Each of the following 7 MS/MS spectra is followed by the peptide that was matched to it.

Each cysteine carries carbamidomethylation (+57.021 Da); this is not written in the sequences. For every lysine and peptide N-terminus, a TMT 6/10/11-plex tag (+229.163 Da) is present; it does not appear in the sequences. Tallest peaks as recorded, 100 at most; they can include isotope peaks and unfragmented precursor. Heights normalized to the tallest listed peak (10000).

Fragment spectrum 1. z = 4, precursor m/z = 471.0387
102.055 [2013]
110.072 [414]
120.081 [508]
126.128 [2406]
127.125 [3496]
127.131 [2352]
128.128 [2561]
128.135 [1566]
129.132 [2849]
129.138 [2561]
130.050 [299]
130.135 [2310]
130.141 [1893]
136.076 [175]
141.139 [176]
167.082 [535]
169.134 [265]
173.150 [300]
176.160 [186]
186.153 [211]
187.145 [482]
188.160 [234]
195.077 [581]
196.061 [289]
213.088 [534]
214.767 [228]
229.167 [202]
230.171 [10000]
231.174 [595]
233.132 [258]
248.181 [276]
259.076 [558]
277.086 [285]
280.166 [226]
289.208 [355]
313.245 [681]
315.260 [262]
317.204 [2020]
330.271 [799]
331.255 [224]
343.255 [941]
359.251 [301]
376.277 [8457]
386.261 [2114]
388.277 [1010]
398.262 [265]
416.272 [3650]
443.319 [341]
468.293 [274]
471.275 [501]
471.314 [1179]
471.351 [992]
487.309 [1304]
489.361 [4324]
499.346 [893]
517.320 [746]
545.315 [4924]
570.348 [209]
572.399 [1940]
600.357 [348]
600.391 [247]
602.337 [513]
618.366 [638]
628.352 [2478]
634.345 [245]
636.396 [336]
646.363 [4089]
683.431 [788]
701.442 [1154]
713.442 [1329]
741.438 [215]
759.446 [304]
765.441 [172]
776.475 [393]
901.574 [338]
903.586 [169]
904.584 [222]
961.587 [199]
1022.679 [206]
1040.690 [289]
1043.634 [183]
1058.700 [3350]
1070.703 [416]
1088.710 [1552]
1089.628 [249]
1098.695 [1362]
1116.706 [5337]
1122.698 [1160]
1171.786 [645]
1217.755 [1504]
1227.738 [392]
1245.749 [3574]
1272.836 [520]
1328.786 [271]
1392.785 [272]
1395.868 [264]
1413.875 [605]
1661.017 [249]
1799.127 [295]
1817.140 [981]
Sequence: SVETLKEM[+15.9949]IK
Assignment confidence: firm
Fragment assignments: {"230.171": "whole tag", "376.277": "y1", "1116.706": "b6", "545.315": "b3", "489.361": "y2", "646.363": "b4", "416.272": "b2", "1245.749": "b7", "127.125": "reporter ion", "1058.700": "y5-64", "129.132": "reporter ion", "128.128": "reporter ion", "129.138": "reporter ion", "628.352": "b4-18", "126.128": "reporter ion", "127.131": "reporter ion", "130.135": "reporter ion", "317.204": "b1", "102.055": "imm(E)", "572.399": "y3-64", "130.141": "reporter ion", "128.135": "reporter ion", "1088.710": "a6", "1217.755": "a7", "1098.695": "b6-18", "487.309": "KE internal", "1122.698": "y5", "701.442": "y4-64", "388.277": "a2", "471.351": "y2-18", "517.320": "a3", "1171.786": "y6-64", "618.366": "a4", "231.174": "whole tag 13C", "259.076": "EM[+15.9949]-18 internal", "1272.836": "y7-64", "1227.738": "b7-18", "289.208": "a1", "636.396": "y3", "759.446": "b5", "359.251": "y1-17", "277.086": "EM[+15.9949] internal", "1392.785": "b8", "1328.786": "b8-64", "398.262": "b2-18", "600.391": "LKE internal", "634.345": "KEM[+15.9949] internal", "741.438": "b5-18", "765.441": "y4"}

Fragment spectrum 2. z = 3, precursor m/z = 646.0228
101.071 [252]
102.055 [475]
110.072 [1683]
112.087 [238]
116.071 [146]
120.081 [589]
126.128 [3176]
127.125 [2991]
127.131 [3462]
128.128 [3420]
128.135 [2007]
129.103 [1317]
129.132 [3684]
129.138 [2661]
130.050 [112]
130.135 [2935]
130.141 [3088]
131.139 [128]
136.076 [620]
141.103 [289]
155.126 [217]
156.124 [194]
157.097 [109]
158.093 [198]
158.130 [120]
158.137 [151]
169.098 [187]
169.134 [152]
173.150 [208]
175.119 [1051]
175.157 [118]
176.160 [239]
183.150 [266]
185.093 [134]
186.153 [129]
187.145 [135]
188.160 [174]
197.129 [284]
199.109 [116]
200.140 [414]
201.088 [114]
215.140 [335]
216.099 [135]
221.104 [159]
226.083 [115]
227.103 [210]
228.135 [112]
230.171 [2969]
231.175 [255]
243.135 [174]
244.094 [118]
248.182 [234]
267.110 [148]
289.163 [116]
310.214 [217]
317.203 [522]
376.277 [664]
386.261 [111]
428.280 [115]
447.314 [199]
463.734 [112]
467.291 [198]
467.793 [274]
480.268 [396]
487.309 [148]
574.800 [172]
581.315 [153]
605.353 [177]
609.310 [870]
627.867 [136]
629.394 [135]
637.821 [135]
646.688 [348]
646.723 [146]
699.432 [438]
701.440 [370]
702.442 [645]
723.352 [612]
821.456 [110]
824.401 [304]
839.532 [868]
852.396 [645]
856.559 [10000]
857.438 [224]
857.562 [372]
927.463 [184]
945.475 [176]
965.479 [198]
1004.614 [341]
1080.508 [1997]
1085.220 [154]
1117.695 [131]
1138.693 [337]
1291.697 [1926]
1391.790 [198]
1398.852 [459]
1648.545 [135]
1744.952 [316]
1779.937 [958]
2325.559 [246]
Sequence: SYENELDPLKNR
Assignment confidence: firm
Fragment assignments: {"856.559": "y5", "129.132": "reporter ion", "127.131": "reporter ion", "128.128": "reporter ion", "126.128": "reporter ion", "130.141": "reporter ion", "127.125": "reporter ion", "230.171": "whole tag", "130.135": "reporter ion", "129.138": "reporter ion", "128.135": "reporter ion", "1080.508": "b7", "175.119": "y1", "609.310": "b3", "839.532": "y5-17", "852.396": "b5", "136.076": "imm(Y)", "723.352": "b4", "317.203": "b1", "102.055": "imm(E)", "480.268": "b2", "857.562": "y5 13C", "215.140": "EL-28 internal", "824.401": "a5", "231.175": "whole tag 13C", "112.087": "imm(R-17)", "158.093": "y1-17", "965.479": "b6", "243.135": "EL internal", "581.315": "a3", "629.394": "y3-17", "216.099": "EN-28 internal", "131.139": "reporter ion", "244.094": "EN internal", "289.163": "y2", "226.083": "EN-18 internal"}

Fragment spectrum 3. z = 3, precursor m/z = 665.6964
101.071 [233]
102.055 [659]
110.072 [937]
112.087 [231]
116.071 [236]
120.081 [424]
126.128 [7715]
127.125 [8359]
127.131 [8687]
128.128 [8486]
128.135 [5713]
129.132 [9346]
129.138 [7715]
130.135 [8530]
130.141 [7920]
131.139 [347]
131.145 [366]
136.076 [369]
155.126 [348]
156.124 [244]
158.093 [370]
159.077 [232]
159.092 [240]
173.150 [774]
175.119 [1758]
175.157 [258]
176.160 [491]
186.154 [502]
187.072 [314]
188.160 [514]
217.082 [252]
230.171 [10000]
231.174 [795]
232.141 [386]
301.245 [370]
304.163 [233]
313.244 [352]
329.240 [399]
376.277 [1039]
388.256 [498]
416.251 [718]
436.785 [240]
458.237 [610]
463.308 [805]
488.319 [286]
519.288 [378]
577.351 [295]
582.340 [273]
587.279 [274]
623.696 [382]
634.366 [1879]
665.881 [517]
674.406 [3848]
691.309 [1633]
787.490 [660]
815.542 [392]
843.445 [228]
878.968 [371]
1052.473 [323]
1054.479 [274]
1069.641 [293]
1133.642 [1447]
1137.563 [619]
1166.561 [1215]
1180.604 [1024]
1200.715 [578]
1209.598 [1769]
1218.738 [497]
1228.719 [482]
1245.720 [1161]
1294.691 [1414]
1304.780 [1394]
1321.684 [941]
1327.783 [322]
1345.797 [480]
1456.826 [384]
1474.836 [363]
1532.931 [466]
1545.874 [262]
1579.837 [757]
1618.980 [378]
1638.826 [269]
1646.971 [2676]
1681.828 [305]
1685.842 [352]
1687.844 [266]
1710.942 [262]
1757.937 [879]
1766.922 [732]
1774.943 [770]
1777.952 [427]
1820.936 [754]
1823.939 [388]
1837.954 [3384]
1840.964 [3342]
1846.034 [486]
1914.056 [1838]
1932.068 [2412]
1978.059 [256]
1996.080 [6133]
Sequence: WCDCKLPNSK
Assignment confidence: firm
Fragment assignments: {"230.171": "whole tag", "129.132": "reporter ion", "127.131": "reporter ion", "130.135": "reporter ion", "128.128": "reporter ion", "127.125": "reporter ion", "130.141": "reporter ion", "126.128": "reporter ion", "129.138": "reporter ion", "128.135": "reporter ion", "674.406": "y4", "691.309": "b3", "1304.780": "y7", "376.277": "y1", "1321.684": "b6", "463.308": "y2", "231.174": "whole tag 13C", "1579.837": "y9", "416.251": "b1", "787.490": "y5", "388.256": "a1", "131.145": "reporter ion", "131.139": "reporter ion", "577.351": "y3", "159.092": "imm(W)"}

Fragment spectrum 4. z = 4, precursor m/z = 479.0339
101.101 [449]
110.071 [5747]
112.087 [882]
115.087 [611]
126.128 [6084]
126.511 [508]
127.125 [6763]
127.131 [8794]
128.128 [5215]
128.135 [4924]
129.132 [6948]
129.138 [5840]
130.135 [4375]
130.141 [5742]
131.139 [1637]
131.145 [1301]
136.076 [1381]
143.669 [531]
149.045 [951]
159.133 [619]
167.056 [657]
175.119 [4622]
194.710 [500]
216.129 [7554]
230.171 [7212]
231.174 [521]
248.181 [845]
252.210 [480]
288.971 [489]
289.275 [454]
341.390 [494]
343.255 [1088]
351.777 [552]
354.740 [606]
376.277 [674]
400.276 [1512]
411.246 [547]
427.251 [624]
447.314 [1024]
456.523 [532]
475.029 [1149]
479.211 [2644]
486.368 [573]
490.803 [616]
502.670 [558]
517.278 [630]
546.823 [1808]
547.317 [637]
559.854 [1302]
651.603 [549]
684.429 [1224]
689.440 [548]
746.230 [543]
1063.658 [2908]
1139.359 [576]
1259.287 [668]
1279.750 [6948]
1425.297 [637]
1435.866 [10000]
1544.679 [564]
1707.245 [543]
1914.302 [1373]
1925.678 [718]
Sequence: IGIGNHNSKPVYR
Assignment confidence: good
Fragment assignments: {"127.131": "reporter ion", "230.171": "whole tag", "129.132": "reporter ion", "127.125": "reporter ion", "126.128": "reporter ion", "129.138": "reporter ion", "110.071": "imm(H)", "130.141": "reporter ion", "128.128": "reporter ion", "128.135": "reporter ion", "175.119": "y1", "130.135": "reporter ion", "546.823": "y7^2", "131.139": "reporter ion", "400.276": "b2", "136.076": "imm(Y)", "131.145": "reporter ion", "684.429": "b5", "343.255": "b1", "112.087": "imm(R-17)", "517.278": "y4-17", "411.246": "b6^2", "231.174": "whole tag 13C"}

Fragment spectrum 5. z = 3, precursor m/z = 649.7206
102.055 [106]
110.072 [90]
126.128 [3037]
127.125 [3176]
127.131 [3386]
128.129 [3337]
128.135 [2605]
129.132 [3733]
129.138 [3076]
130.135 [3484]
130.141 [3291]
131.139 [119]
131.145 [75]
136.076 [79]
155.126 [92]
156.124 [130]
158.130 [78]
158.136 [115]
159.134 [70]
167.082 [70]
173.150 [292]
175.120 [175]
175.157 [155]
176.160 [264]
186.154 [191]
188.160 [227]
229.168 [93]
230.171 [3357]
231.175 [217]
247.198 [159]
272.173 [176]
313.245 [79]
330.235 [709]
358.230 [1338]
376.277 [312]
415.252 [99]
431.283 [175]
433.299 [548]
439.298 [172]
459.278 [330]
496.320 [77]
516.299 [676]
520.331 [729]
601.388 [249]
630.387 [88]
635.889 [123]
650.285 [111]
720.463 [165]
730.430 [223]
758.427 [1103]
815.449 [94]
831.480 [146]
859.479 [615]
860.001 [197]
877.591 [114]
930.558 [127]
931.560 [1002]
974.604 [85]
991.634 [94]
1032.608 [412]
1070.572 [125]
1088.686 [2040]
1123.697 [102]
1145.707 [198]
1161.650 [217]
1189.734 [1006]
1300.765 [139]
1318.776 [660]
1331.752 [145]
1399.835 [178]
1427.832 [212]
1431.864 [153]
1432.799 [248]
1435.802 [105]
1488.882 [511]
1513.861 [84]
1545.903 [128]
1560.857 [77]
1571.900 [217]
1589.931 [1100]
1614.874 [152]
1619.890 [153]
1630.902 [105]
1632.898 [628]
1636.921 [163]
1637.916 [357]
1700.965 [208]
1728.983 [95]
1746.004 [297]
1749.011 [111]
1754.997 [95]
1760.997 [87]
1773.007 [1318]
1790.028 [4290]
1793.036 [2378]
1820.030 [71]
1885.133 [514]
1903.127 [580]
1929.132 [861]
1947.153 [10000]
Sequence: QTGIETPNKSGK
Assignment confidence: firm
Fragment assignments: {"1947.153": "p", "129.132": "reporter ion", "130.135": "reporter ion", "127.131": "reporter ion", "230.171": "whole tag", "128.129": "reporter ion", "130.141": "reporter ion", "127.125": "reporter ion", "129.138": "reporter ion", "126.128": "reporter ion", "128.135": "reporter ion", "1088.686": "y6", "358.230": "b1", "758.427": "b5", "1589.931": "y11", "1189.734": "y7", "520.331": "y3", "330.235": "a1", "516.299": "b3", "1318.776": "y8", "859.479": "b6", "433.299": "y2", "1488.882": "y10", "459.278": "b2", "376.277": "y1", "730.430": "a5", "231.175": "whole tag 13C", "1427.832": "b9", "1399.835": "a9", "431.283": "a2", "439.298": "y4^2", "1431.864": "y9", "831.480": "a6", "1300.765": "y8-18", "1070.572": "b8", "131.139": "reporter ion", "877.591": "y4", "102.055": "imm(E)", "991.634": "y5", "974.604": "y5-17", "496.320": "y5^2", "131.145": "reporter ion"}

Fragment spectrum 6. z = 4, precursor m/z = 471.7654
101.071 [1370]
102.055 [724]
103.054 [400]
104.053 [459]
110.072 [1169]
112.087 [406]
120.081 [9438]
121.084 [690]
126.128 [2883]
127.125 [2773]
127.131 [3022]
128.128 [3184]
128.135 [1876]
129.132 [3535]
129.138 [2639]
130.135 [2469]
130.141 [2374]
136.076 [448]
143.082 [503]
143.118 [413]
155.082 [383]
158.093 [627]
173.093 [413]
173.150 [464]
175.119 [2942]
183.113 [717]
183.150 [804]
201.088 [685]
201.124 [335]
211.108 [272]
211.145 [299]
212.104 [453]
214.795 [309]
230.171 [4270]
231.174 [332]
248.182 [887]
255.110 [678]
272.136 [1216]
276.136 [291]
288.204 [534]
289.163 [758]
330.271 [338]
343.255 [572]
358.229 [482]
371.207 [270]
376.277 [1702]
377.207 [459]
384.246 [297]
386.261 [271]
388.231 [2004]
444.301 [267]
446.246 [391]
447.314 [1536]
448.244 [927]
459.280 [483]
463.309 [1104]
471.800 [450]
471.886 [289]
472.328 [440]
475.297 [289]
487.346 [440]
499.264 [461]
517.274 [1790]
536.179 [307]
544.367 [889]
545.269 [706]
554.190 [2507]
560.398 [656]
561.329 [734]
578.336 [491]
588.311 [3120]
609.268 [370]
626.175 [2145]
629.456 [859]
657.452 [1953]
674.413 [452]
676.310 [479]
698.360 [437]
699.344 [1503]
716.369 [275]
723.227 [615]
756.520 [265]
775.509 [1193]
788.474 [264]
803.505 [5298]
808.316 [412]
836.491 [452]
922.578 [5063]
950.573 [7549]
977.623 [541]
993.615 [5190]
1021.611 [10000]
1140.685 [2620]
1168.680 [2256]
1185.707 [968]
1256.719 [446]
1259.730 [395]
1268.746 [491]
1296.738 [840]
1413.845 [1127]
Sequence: SEKFAFQAEVNR
Assignment confidence: firm
Fragment assignments: {"1021.611": "b5", "120.081": "imm(F)", "950.573": "b4", "803.505": "b3", "993.615": "a5", "922.578": "a4", "230.171": "whole tag", "129.132": "reporter ion", "128.128": "reporter ion", "588.311": "y5", "127.131": "reporter ion", "175.119": "y1", "126.128": "reporter ion", "127.125": "reporter ion", "129.138": "reporter ion", "1140.685": "a6", "130.135": "reporter ion", "130.141": "reporter ion", "1168.680": "b6", "388.231": "y3", "128.135": "reporter ion", "517.274": "y4", "699.344": "y6-17", "101.071": "imm(Q)", "272.136": "y2-17", "775.509": "a3", "1296.738": "b7", "289.163": "y2", "102.055": "imm(E)", "121.084": "imm(F) 13C", "201.088": "AE internal", "158.093": "y1-17", "1268.746": "a7", "499.264": "y4-18", "698.360": "y6-18", "173.093": "AE-28 internal", "112.087": "imm(R-17)", "446.246": "b2", "231.174": "whole tag 13C", "276.136": "FQ internal", "716.369": "y6", "371.207": "y3-17"}

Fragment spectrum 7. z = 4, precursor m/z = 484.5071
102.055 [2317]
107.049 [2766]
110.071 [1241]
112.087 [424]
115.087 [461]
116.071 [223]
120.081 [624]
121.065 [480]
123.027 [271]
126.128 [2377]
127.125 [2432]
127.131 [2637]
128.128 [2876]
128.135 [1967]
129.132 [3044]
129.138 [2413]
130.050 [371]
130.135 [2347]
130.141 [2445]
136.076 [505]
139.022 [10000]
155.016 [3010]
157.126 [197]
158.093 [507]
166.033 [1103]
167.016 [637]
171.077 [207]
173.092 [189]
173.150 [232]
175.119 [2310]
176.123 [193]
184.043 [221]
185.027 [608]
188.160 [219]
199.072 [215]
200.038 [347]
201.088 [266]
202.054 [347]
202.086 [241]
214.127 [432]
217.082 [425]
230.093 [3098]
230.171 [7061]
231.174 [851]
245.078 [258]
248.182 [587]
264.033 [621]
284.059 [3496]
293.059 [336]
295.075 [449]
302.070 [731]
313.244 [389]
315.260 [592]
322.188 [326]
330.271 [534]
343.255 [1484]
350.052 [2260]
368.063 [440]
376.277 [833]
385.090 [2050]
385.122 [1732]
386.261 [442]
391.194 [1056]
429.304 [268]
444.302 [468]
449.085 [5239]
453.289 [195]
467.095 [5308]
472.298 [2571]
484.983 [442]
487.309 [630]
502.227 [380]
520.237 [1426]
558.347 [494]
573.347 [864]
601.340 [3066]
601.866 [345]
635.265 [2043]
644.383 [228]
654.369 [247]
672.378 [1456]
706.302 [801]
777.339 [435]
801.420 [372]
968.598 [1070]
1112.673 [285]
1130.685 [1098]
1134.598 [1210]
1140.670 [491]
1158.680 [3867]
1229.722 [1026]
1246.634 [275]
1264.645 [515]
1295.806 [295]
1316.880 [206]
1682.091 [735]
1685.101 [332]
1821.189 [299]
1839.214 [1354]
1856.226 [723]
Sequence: LEEAEKAADESER
Assignment confidence: firm
Fragment assignments: {"230.171": "whole tag", "1158.680": "b6", "601.340": "b3", "129.132": "reporter ion", "128.128": "reporter ion", "127.131": "reporter ion", "472.298": "b2", "130.141": "reporter ion", "127.125": "reporter ion", "129.138": "reporter ion", "126.128": "reporter ion", "130.135": "reporter ion", "102.055": "imm(E)", "175.119": "y1", "635.265": "y5", "128.135": "reporter ion", "343.255": "b1", "672.378": "b4", "520.237": "y4", "1134.598": "y8", "1130.685": "a6", "391.194": "y3", "1229.722": "b7", "573.347": "a3", "231.174": "whole tag 13C", "706.302": "y6", "315.260": "a1", "158.093": "y1-17", "558.347": "AEK internal", "1140.670": "b6-18", "444.302": "a2", "777.339": "y7", "112.087": "imm(R-17)", "502.227": "y4-18", "801.420": "b5", "654.369": "b4-18", "644.383": "a4", "176.123": "y1 13C"}

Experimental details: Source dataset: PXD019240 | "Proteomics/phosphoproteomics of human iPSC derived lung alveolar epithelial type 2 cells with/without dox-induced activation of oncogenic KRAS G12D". The sample was sourced from Homo sapiens. Tryptic digestion, TMT 10-plex labelling of eight samples, pooling, basic reversed-phase HPLC into 12 fractions; each fraction analysed directly for proteome and after phosphopeptide enrichment; HCD on Q Exactive HF-X; MaxQuant/Andromeda peak lists. Proteolytic enzyme: trypsin. Mass spectrometer used: Q Exactive HF-X. Fragment peaks have been charge-reduced to 1+ wherever their charge could be determined.